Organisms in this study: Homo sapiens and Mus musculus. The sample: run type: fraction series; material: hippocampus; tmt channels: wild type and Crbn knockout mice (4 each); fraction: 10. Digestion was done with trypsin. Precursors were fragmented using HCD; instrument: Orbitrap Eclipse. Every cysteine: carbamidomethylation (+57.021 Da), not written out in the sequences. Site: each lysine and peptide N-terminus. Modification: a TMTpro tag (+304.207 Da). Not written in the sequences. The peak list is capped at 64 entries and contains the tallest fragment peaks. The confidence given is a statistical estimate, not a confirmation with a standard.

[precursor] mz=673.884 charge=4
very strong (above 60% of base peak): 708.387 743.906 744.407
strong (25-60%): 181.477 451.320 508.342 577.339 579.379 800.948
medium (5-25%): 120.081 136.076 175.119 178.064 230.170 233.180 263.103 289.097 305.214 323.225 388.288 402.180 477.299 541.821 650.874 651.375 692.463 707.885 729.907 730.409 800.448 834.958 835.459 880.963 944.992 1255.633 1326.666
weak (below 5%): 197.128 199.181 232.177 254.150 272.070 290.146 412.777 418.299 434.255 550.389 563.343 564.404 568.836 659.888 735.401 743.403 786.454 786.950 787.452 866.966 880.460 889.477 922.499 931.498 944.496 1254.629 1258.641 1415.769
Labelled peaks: y1 +K = 451.320, y2 +G = 508.342, y3 +A = 579.379, y4 +I = 692.463, b2++ +SK = 412.777, b3++ +E = 477.299, b4++ +E = 541.821, b5++ +A = 577.339, b6++ +F = 650.874, b7 +D = 1415.769, b7++ = 708.387, b8++ +A = 743.906, b9++ +I = 800.448, b10++ +C = 880.460, b11++ +Q = 944.496, int FD = 263.103, int CQ = 289.097, int ICQ = 402.180, immonium F = 120.081, whole tag = 305.214, b6++ isotope = 651.375, b8++ isotope = 744.407, b9++ isotope = 800.948, b10++ isotope = 880.963
Candidates:
1. SKEEAFDAICQLIAGK | high
Elemental formula: C101[13C]21H201N23[15N]6O35S | Monoisotopic mass: 2691.5087 Da | Intensity explained: 72% | Cleavages seen: 14 of 15 | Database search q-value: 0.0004 | Neutral mass: 2691.507 Da